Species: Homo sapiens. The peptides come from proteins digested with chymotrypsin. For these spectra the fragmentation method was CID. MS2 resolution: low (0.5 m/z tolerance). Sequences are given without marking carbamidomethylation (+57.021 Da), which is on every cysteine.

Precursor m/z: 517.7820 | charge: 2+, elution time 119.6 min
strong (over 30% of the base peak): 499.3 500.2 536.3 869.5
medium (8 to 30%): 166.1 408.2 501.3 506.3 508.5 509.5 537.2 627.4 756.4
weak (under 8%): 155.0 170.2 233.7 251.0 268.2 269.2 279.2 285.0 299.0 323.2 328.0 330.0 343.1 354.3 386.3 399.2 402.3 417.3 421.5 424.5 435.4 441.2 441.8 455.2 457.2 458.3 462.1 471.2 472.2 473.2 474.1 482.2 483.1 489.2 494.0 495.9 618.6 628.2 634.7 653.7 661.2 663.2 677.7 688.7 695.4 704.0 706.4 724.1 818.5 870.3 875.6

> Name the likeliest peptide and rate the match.
1) SQLGLQELF [very high]

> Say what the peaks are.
[(499.3, "b5"), (536.3, "y4"), (869.5, "b8"), (500.2, "b5 M+1"), (166.1, "y1"), (408.2, "y3"), (756.4, "b7"), (537.2, "y4 M+1"), (627.4, "b6"), (508.5, "prec-H2O²⁺"), (706.4, "y6"), (386.3, "b4"), (279.2, "y2"), (870.3, "b8 M+1")]

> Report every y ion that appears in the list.
y1, y2, y3, y4 and y6.

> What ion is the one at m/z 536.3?
The peak at m/z 536.3 is assigned to y4, which represents the last 4 residues (QELF), charge 1+.

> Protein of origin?
Alpha-2-antiplasmin (SERPINF2, P08697), residues 352 to 360.